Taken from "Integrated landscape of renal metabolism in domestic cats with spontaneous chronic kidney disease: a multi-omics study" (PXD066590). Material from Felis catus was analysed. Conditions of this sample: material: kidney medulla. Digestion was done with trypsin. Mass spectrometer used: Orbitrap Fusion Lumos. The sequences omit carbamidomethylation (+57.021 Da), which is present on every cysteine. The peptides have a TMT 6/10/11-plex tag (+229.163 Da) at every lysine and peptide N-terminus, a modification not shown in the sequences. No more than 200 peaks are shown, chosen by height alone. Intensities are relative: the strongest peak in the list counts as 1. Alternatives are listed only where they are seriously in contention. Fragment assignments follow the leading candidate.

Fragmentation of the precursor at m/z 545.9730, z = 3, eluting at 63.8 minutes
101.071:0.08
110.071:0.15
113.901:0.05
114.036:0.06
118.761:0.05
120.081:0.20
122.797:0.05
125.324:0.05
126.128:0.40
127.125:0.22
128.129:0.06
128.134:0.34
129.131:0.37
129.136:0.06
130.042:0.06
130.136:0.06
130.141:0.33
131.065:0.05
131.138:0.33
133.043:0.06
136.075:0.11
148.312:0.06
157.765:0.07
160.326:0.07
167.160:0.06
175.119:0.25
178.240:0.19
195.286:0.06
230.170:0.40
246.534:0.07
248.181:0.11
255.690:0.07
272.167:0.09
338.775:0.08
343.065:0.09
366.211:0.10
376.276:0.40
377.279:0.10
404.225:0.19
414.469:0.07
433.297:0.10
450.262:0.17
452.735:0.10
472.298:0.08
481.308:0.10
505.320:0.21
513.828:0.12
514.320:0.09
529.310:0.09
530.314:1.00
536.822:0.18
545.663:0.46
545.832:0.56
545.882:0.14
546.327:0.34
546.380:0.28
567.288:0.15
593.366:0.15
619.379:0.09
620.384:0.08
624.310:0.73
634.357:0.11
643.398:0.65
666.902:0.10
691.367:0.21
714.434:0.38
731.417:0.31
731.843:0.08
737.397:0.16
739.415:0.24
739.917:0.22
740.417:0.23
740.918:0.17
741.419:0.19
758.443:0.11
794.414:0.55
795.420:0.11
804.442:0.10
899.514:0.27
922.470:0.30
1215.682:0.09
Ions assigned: y1 +R (175.119) | y4 +TGA (404.225) | y5 +Y (567.288) | y6 +G (624.310) | y7 +L (737.397) | y8 +G (794.414) | y9 +Q (922.470) | b3 +ATQ (530.314) | b4 +L (643.398) | b5 +A (714.434) | b7 +QG (899.514) | y9-H2O^2+ (452.735) | Q immonium (101.071) | Y immonium (136.075) | intact tag (230.170) | reporter (126.128) | reporter (127.125) | reporter (128.129) | reporter (128.134) | reporter (129.131) | reporter (129.136) | reporter (130.136) | reporter (130.141) | reporter (131.138) | y8 13C (795.420)
Proposed peptide: ATQLAQGLGYTGAR (prob. 0.99)
Modifications: only the fixed ones | Explained intensity: 49% | Protein: Rhodanese domain-containing protein (TSTD1, A0ABI7YFH6) | Location: 95-108 | Taxon: Felis catus | Precursor neutral mass: 1634.897 Da